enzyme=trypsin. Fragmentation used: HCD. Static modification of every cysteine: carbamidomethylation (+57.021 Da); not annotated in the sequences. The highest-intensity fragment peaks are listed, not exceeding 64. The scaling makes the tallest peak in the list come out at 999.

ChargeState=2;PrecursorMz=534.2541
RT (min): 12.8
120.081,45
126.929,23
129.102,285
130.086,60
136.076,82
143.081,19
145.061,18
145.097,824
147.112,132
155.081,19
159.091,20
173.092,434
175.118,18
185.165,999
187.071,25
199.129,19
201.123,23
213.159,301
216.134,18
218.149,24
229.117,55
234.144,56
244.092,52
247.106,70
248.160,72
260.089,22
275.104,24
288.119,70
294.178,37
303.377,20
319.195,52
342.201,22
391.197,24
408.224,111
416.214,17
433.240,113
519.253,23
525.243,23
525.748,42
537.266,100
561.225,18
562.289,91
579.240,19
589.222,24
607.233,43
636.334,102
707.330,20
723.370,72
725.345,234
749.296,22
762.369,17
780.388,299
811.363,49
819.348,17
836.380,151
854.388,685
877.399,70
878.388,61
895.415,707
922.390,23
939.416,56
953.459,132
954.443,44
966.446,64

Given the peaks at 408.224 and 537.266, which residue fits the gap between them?
Subtraction gives 129.042, which matches the residue mass of glutamate (E) (129.043).

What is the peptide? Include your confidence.
TADGSVENFK (confidence 99%)

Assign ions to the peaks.
y1 147.11
y2 294.18
y3 408.22
y4 537.27
y5 636.33
y6 723.37
y7 780.39
y8 895.42
y9 966.45
b2 173.09
b3 288.12
y1-H2O 129.10
y1-NH3 130.09
y3-NH3 391.20
y4-H2O 519.25
y8-H2O 877.40
y8-NH3 878.39
b2-H2O 155.08
a2 145.10
precursor-H2O++ 525.24
internal GS 145.06
internal AD 187.07
internal VE-CO 201.12
internal VE 229.12
internal EN 244.09
internal DGS 260.09
Imm-F 120.08